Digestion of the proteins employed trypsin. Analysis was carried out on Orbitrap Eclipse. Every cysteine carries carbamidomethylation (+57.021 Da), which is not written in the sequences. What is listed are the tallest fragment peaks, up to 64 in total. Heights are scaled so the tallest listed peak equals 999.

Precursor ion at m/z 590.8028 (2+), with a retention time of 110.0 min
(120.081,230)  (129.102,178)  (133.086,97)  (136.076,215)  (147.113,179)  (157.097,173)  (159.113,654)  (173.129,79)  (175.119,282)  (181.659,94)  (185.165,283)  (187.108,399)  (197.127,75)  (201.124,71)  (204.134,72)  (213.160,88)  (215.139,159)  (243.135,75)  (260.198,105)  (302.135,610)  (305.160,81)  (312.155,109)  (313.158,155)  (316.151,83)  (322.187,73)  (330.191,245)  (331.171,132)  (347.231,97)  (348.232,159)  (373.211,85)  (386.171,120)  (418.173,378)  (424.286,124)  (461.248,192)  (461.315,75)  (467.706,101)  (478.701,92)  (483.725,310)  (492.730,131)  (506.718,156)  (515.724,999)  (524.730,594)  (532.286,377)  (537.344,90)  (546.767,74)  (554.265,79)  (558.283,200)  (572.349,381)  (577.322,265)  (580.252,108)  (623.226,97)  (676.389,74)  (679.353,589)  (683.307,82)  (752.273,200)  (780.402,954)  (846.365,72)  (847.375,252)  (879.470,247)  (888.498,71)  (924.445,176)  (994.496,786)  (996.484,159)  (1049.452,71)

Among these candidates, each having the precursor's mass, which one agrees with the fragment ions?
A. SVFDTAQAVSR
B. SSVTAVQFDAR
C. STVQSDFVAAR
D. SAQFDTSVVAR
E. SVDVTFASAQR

E

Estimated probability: 99%
Explained peaks: {"175.12": "y1", "461.25": "y4", "532.29": "y5", "679.35": "y6", "780.40": "y7", "879.47": "y8", "994.50": "y9", "187.11": "b2", "302.14": "b3", "331.17": "y6-H2O 2+", "159.11": "a2", "316.15": "DVT internal", "120.08": "immonium F"}